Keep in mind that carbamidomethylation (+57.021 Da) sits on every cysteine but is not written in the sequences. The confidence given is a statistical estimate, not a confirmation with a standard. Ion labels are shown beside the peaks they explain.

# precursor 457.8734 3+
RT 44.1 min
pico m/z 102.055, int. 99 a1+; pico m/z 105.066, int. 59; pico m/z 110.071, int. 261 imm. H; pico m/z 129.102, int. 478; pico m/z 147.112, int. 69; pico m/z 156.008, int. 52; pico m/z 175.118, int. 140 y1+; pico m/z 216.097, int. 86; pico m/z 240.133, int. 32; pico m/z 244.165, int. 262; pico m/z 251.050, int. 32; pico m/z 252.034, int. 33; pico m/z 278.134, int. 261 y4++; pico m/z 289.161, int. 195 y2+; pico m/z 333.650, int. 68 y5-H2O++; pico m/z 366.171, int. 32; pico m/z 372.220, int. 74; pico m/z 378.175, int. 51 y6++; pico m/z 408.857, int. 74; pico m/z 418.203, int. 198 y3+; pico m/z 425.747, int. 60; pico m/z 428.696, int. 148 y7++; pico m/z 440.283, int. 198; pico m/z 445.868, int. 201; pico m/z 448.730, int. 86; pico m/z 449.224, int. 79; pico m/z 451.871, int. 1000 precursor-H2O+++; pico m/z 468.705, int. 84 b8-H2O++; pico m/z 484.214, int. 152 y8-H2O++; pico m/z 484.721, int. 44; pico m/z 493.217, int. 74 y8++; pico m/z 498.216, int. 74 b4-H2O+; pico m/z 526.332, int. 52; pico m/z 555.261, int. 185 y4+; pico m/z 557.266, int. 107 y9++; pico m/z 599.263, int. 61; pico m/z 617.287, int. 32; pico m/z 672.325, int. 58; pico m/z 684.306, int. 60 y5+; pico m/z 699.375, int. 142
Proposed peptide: EEKETAEHENR
Certainty: 99%
Modified residues: none | Molecular formula: C54H86N18O24 | Monoisotopic mass: 1370.6062 Da | Error: -5.7 ppm | Bond coverage: 9 of 10 | Protein match: Equilibrative nucleobase transporter 1 (SLC43A3, Q8NBI5) | Residues: 234-244 | Taxon: Homo sapiens | Order not fixed by the main ion series: none

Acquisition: This sample is of Homo sapiens origin. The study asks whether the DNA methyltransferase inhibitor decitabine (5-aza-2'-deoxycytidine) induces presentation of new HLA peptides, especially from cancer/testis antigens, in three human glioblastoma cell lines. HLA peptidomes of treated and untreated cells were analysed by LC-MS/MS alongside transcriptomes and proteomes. Sample conditions: material: glioblastoma cell line cells. Fragmentation mode: HCD.